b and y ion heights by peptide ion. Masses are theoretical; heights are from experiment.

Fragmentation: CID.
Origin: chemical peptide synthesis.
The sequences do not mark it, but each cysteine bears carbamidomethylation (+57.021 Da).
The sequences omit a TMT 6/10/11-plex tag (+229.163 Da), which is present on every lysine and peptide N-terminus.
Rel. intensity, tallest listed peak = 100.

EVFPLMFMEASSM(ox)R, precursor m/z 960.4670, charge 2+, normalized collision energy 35
- m/z=359.213; intensity=50.00; assignment=b1
- m/z=414.173; intensity=1.61; assignment=y7^2
- m/z=458.281; intensity=74.17; assignment=b2
- m/z=567.255; intensity=11.29; assignment=y5
- m/z=605.350; intensity=100.00; assignment=b3
- m/z=658.296; intensity=4.84; assignment=y11^2
- m/z=696.298; intensity=3.23; assignment=y6
- m/z=702.402; intensity=8.06; assignment=b4
- m/z=731.830; intensity=4.84; assignment=y12^2
- m/z=781.364; intensity=1.61; assignment=y13^2
- m/z=815.486; intensity=29.03; assignment=b5
- m/z=827.339; intensity=8.06; assignment=y7
- m/z=974.407; intensity=9.68; assignment=y8
- m/z=1093.595; intensity=25.81; assignment=b7
- m/z=1105.448; intensity=9.68; assignment=y9
- m/z=1218.532; intensity=4.84; assignment=y10
- m/z=1224.636; intensity=16.13; assignment=b8
- m/z=1315.584; intensity=59.67; assignment=y11
- m/z=1353.678; intensity=32.25; assignment=b9
- m/z=1424.716; intensity=11.29; assignment=b10
- m/z=1462.653; intensity=27.42; assignment=y12
- m/z=1511.748; intensity=6.45; assignment=b11
- m/z=1561.721; intensity=12.90; assignment=y13
- m/z=1745.815; intensity=3.23; assignment=b13

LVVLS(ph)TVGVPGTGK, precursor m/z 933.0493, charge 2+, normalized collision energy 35
- m/z=343.254; intensity=9.00; assignment=b1
- m/z=376.276; intensity=29.00; assignment=y1
- m/z=433.297; intensity=7.00; assignment=y2
- m/z=442.323; intensity=12.00; assignment=b2
- m/z=472.292; intensity=2.00; assignment=y8^2
- m/z=522.816; intensity=3.00; assignment=y9^2
- m/z=534.345; intensity=4.00; assignment=y3
- m/z=541.391; intensity=17.00; assignment=b3
- m/z=591.366; intensity=5.00; assignment=y4
- m/z=606.315; intensity=3.00; assignment=y10^2
- m/z=654.475; intensity=15.00; assignment=b4
- m/z=662.857; intensity=6.00; assignment=y11^2
- m/z=688.419; intensity=100.00; assignment=y5
- m/z=712.392; intensity=4.00; assignment=y12^2
- m/z=761.926; intensity=8.00; assignment=y13^2
- m/z=787.488; intensity=12.00; assignment=y6
- m/z=821.474; intensity=12.00; assignment=b5
- m/z=844.509; intensity=32.01; assignment=y7
- m/z=922.521; intensity=3.00; assignment=b6
- m/z=943.577; intensity=7.00; assignment=y8
- m/z=1021.590; intensity=9.00; assignment=b7
- m/z=1044.625; intensity=17.00; assignment=y9
- m/z=1078.611; intensity=10.00; assignment=b8
- m/z=1177.679; intensity=37.01; assignment=b9
- m/z=1211.623; intensity=7.00; assignment=y10
- m/z=1274.732; intensity=2.00; assignment=b10
- m/z=1324.708; intensity=4.00; assignment=y11
- m/z=1331.754; intensity=2.00; assignment=b11
- m/z=1423.776; intensity=2.00; assignment=y12
- m/z=1432.801; intensity=2.00; assignment=b12
- m/z=1489.823; intensity=6.00; assignment=b13
- m/z=1522.844; intensity=3.00; assignment=y13

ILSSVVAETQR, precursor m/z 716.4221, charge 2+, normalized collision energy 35
- m/z=303.178; intensity=2.00; assignment=y2
- m/z=343.254; intensity=45.00; assignment=b1
- m/z=352.190; intensity=1.00; assignment=y6^2
- m/z=404.225; intensity=30.00; assignment=y3
- m/z=456.338; intensity=33.01; assignment=b2
- m/z=533.268; intensity=6.00; assignment=y4
- m/z=543.370; intensity=18.01; assignment=b3
- m/z=604.305; intensity=16.00; assignment=y5
- m/z=630.402; intensity=21.00; assignment=b4
- m/z=703.373; intensity=23.00; assignment=y6
- m/z=729.471; intensity=37.01; assignment=b5
- m/z=802.442; intensity=15.00; assignment=y7
- m/z=828.539; intensity=52.98; assignment=b6
- m/z=889.474; intensity=27.00; assignment=y8
- m/z=899.576; intensity=34.01; assignment=b7
- m/z=976.506; intensity=64.01; assignment=y9
- m/z=1028.619; intensity=47.00; assignment=b8
- m/z=1089.590; intensity=100.00; assignment=y10
- m/z=1129.667; intensity=9.00; assignment=b9
- m/z=1257.725; intensity=8.00; assignment=b10

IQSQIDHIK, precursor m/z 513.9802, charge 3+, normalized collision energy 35
- m/z=313.713; intensity=46.00; assignment=y3^2
- m/z=343.254; intensity=6.00; assignment=b1
- m/z=371.226; intensity=12.00; assignment=y4^2
- m/z=376.276; intensity=100.00; assignment=y1
- m/z=427.768; intensity=12.00; assignment=y5^2
- m/z=471.313; intensity=21.00; assignment=b2
- m/z=489.360; intensity=66.99; assignment=y2
- m/z=491.798; intensity=9.00; assignment=y6^2
- m/z=526.290; intensity=81.98; assignment=b7^2
- m/z=535.314; intensity=3.00; assignment=y7^2
- m/z=558.345; intensity=6.00; assignment=b3
- m/z=582.832; intensity=23.00; assignment=b8^2
- m/z=599.343; intensity=5.00; assignment=y8^2
- m/z=626.419; intensity=21.00; assignment=y3
- m/z=686.403; intensity=29.00; assignment=b4
- m/z=741.446; intensity=16.00; assignment=y4
- m/z=799.488; intensity=18.01; assignment=b5
- m/z=854.530; intensity=3.00; assignment=y5
- m/z=914.514; intensity=46.00; assignment=b6
- m/z=1051.573; intensity=1.00; assignment=b7

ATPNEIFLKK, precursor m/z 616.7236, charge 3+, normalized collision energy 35
- m/z=301.207; intensity=8.00; assignment=b1
- m/z=367.270; intensity=3.00; assignment=y2^2
- m/z=376.276; intensity=12.00; assignment=y1
- m/z=402.255; intensity=13.00; assignment=b2
- m/z=423.812; intensity=9.00; assignment=y3^2
- m/z=497.347; intensity=21.00; assignment=y4^2
- m/z=553.889; intensity=27.00; assignment=y5^2
- m/z=675.431; intensity=2.00; assignment=y7^2
- m/z=723.958; intensity=49.00; assignment=y8^2
- m/z=733.534; intensity=9.00; assignment=y2
- m/z=736.948; intensity=10.00; assignment=b9^2
- m/z=742.393; intensity=20.00; assignment=b5
- m/z=774.482; intensity=20.00; assignment=y9^2
- m/z=846.618; intensity=100.00; assignment=y3
- m/z=855.477; intensity=7.00; assignment=b6
- m/z=993.686; intensity=8.00; assignment=y4
- m/z=1002.546; intensity=4.00; assignment=b7
- m/z=1115.630; intensity=2.00; assignment=b8

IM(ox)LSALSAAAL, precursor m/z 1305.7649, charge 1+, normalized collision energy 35
- m/z=490.290; intensity=3.00; assignment=b2
- m/z=603.374; intensity=6.00; assignment=b3
- m/z=690.406; intensity=8.00; assignment=b4
- m/z=761.443; intensity=22.00; assignment=b5
- m/z=874.527; intensity=37.01; assignment=b6
- m/z=961.559; intensity=36.01; assignment=b7
- m/z=1032.596; intensity=36.01; assignment=b8
- m/z=1103.633; intensity=100.00; assignment=b9
- m/z=1174.670; intensity=97.02; assignment=b10

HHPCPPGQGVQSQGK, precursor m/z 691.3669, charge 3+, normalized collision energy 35
- m/z=367.229; intensity=6.00; assignment=b1
- m/z=376.276; intensity=5.00; assignment=y1
- m/z=381.189; intensity=3.00; assignment=b4^2
- m/z=429.716; intensity=1.00; assignment=b5^2
- m/z=433.297; intensity=14.00; assignment=y2
- m/z=504.288; intensity=25.00; assignment=b2
- m/z=506.753; intensity=2.00; assignment=b7^2
- m/z=561.356; intensity=6.00; assignment=y3
- m/z=570.782; intensity=7.00; assignment=b8^2
- m/z=599.293; intensity=13.00; assignment=b9^2
- m/z=607.838; intensity=1.00; assignment=y10^2
- m/z=648.388; intensity=37.99; assignment=y4
- m/z=656.365; intensity=100.00; assignment=y11^2
- m/z=712.856; intensity=17.00; assignment=b11^2
- m/z=736.380; intensity=1.00; assignment=y12^2
- m/z=756.372; intensity=2.00; assignment=b12^2
- m/z=761.371; intensity=17.00; assignment=b4
- m/z=776.446; intensity=16.00; assignment=y5
- m/z=784.906; intensity=15.00; assignment=y13^2
- m/z=820.402; intensity=13.00; assignment=b13^2
- m/z=848.912; intensity=2.00; assignment=b14^2
- m/z=853.436; intensity=1.00; assignment=y14^2
- m/z=858.424; intensity=1.00; assignment=b5
- m/z=875.515; intensity=2.00; assignment=y6
- m/z=932.536; intensity=4.00; assignment=y7
- m/z=1140.557; intensity=1.00; assignment=b8
- m/z=1214.669; intensity=2.00; assignment=y10
- m/z=1311.722; intensity=3.00; assignment=y11

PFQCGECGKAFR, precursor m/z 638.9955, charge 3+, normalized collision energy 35
- m/z=322.187; intensity=3.57; assignment=y2
- m/z=393.224; intensity=7.14; assignment=y3
- m/z=404.256; intensity=10.71; assignment=y5^2
- m/z=474.291; intensity=17.86; assignment=b2
- m/z=484.271; intensity=100.00; assignment=y6^2
- m/z=548.792; intensity=10.71; assignment=y7^2
- m/z=577.303; intensity=21.42; assignment=y8^2
- m/z=602.350; intensity=100.00; assignment=b3
- m/z=657.318; intensity=14.28; assignment=y9^2
- m/z=721.348; intensity=17.86; assignment=y10^2
- m/z=762.381; intensity=50.00; assignment=b4
- m/z=794.882; intensity=21.42; assignment=y11^2
- m/z=797.400; intensity=64.31; assignment=b10^2
- m/z=807.504; intensity=7.14; assignment=y5
- m/z=819.402; intensity=10.71; assignment=b5
- m/z=870.934; intensity=96.44; assignment=b11^2
- m/z=948.445; intensity=42.85; assignment=b6
- m/z=967.534; intensity=7.14; assignment=y6
- m/z=1153.599; intensity=7.14; assignment=y8
- m/z=1313.629; intensity=3.57; assignment=y9

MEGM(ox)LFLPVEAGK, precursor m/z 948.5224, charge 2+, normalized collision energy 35
- m/z=361.211; intensity=4.00; assignment=b1
- m/z=376.276; intensity=5.00; assignment=y1
- m/z=433.297; intensity=9.00; assignment=y2
- m/z=490.253; intensity=12.00; assignment=b2
- m/z=504.334; intensity=17.00; assignment=y3
- m/z=547.275; intensity=4.00; assignment=b3
- m/z=601.871; intensity=2.00; assignment=y9^2
- m/z=633.377; intensity=11.00; assignment=y4
- m/z=694.310; intensity=7.00; assignment=b4
- m/z=732.445; intensity=4.00; assignment=y5
- m/z=807.394; intensity=11.00; assignment=b5
- m/z=829.498; intensity=100.00; assignment=y6
- m/z=954.463; intensity=12.00; assignment=b6
- m/z=1067.547; intensity=45.00; assignment=b7
- m/z=1089.651; intensity=22.00; assignment=y8
- m/z=1202.735; intensity=10.00; assignment=y9
- m/z=1263.668; intensity=5.00; assignment=b9
- m/z=1349.770; intensity=2.00; assignment=y10
- m/z=1392.710; intensity=7.00; assignment=b10
- m/z=1406.792; intensity=8.00; assignment=y11
- m/z=1463.748; intensity=4.00; assignment=b11
- m/z=1520.769; intensity=1.00; assignment=b12
- m/z=1535.834; intensity=3.00; assignment=y12

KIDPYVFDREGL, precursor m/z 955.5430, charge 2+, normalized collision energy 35
- m/z=474.267; intensity=8.00; assignment=y4
- m/z=587.428; intensity=9.00; assignment=b1
- m/z=589.294; intensity=2.00; assignment=y5
- m/z=661.400; intensity=1.00; assignment=b7^2
- m/z=700.512; intensity=4.00; assignment=b2
- m/z=718.913; intensity=2.00; assignment=b8^2
- m/z=736.362; intensity=5.00; assignment=y6
- m/z=796.964; intensity=4.00; assignment=b9^2
- m/z=815.539; intensity=100.00; assignment=b3
- m/z=835.431; intensity=1.00; assignment=y7
- m/z=861.485; intensity=5.00; assignment=b10^2
- m/z=889.996; intensity=28.00; assignment=b11^2
- m/z=912.592; intensity=2.00; assignment=b4
- m/z=1075.655; intensity=1.00; assignment=b5
- m/z=1095.547; intensity=93.02; assignment=y9
- m/z=1174.724; intensity=2.00; assignment=b6
- m/z=1210.574; intensity=2.00; assignment=y10
- m/z=1323.658; intensity=3.00; assignment=y11
- m/z=1436.819; intensity=9.00; assignment=b8

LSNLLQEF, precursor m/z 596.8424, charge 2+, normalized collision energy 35
- m/z=295.129; intensity=25.81; assignment=y2
- m/z=423.187; intensity=25.81; assignment=y3
- m/z=536.271; intensity=12.90; assignment=y4
- m/z=544.329; intensity=6.45; assignment=b3
- m/z=657.413; intensity=35.47; assignment=b4
- m/z=770.497; intensity=93.54; assignment=b5
- m/z=898.556; intensity=100.00; assignment=b6
- m/z=1027.599; intensity=12.90; assignment=b7

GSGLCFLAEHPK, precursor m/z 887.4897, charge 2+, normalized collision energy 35
- m/z=374.224; intensity=2.00; assignment=b2
- m/z=376.276; intensity=15.00; assignment=y1
- m/z=431.245; intensity=4.00; assignment=b3
- m/z=473.328; intensity=100.00; assignment=y2
- m/z=544.329; intensity=7.00; assignment=b4
- m/z=610.387; intensity=16.00; assignment=y3
- m/z=651.329; intensity=2.00; assignment=b10^2
- m/z=699.856; intensity=1.00; assignment=b11^2
- m/z=700.882; intensity=1.00; assignment=y10^2
- m/z=704.360; intensity=11.00; assignment=b5
- m/z=739.430; intensity=6.00; assignment=y4
- m/z=744.398; intensity=2.00; assignment=y11^2
- m/z=810.467; intensity=23.00; assignment=y5
- m/z=851.428; intensity=15.00; assignment=b6
- m/z=923.551; intensity=6.00; assignment=y6
- m/z=964.512; intensity=22.00; assignment=b7
- m/z=1035.549; intensity=21.00; assignment=b8
- m/z=1070.620; intensity=6.00; assignment=y7
- m/z=1164.592; intensity=54.98; assignment=b9
- m/z=1230.650; intensity=8.00; assignment=y8
- m/z=1301.651; intensity=56.98; assignment=b10
- m/z=1343.734; intensity=2.00; assignment=y9
- m/z=1400.756; intensity=2.00; assignment=y10
- m/z=1487.788; intensity=2.00; assignment=y11

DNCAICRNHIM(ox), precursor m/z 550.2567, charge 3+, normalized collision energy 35
- m/z=166.053; intensity=3.00; assignment=y1
- m/z=279.137; intensity=5.00; assignment=y2
- m/z=345.197; intensity=5.00; assignment=b1
- m/z=416.196; intensity=2.00; assignment=y3
- m/z=423.689; intensity=1.00; assignment=y6^2
- m/z=459.240; intensity=2.00; assignment=b2
- m/z=480.231; intensity=4.00; assignment=y7^2
- m/z=515.750; intensity=2.00; assignment=y8^2
- m/z=530.239; intensity=34.01; assignment=y4
- m/z=560.265; intensity=1.00; assignment=b7^2
- m/z=617.287; intensity=14.00; assignment=b8^2
- m/z=619.271; intensity=3.00; assignment=b3
- m/z=652.786; intensity=4.00; assignment=y10^2
- m/z=686.340; intensity=100.00; assignment=y5
- m/z=690.308; intensity=6.00; assignment=b4
- m/z=742.358; intensity=26.00; assignment=b10^2
- m/z=803.392; intensity=2.00; assignment=b5
- m/z=846.371; intensity=4.00; assignment=y6
- m/z=959.455; intensity=1.00; assignment=y7